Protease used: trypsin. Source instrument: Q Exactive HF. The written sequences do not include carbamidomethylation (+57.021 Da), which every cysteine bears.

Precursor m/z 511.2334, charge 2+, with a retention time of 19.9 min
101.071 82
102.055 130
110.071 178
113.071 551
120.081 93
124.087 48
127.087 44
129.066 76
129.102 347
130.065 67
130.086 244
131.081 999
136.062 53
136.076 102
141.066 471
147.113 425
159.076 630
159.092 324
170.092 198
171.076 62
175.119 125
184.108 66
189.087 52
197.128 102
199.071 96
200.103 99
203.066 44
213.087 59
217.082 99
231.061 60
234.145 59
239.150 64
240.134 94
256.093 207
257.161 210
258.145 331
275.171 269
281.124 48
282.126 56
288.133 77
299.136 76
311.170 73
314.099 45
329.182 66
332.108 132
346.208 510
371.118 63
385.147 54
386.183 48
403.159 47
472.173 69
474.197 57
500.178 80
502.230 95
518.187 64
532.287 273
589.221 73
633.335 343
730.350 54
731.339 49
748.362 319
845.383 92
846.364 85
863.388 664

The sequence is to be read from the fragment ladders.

Precursor m/z 511.2334, charge 2+, neutral mass 1020.452 Da.

y ladder, read from the C-terminal end, beginning with water plus a proton (19.018):
y1 147.113: +128.095 = K
y2 275.171: +128.058 = Q
y3 346.208: +71.037 = A
y4 532.287: +186.079 = W
y5 633.335: +101.048 = T
y6 748.362: +115.027 = D
y7 863.388: +115.026 = D
End of the y ladder to MH+: 158.07 = possibly A + S, or G + T

These singly charged ions give only part of the sequence: <158.07>DDTWAQK.

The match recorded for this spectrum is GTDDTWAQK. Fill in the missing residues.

- GT: calculated 158.069, observed 158.07
Its calculated mass is 1020.451 Da, and the precursor gives 1020.452.

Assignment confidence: 0.99
Peak labels: 101.07 (imm. Q), 129.10 (y1-18), 130.09 (y1-17), 131.08 (a2), 141.07 (b2-18), 147.11 (y1), 159.08 (b2), 159.09 (imm. W), 189.09 (int TD-28), 199.07 (int TD-18), 200.10 (int AQ), 203.07 (int DD-28), 217.08 (int TD), 231.06 (int DD), 256.09 (b3-18), 257.16 (y2-18), 258.15 (y2-17), 275.17 (y2), 288.13 (int TW), 314.10 (int TDD-18), 329.18 (y3-17), 332.11 (int TDD), 346.21 (y3), 371.12 (b4-18), 385.15 (int DTW-18), 386.18 (int WAQ), 403.16 (int DTW), 474.20 (int DTWA), 502.23 (parent-18(2+)), 518.19 (int DDTW), 532.29 (y4), 633.34 (y5), 730.35 (y6-18), 731.34 (y6-17), 748.36 (y6), 845.38 (y7-18), 846.36 (y7-17), 863.39 (y7)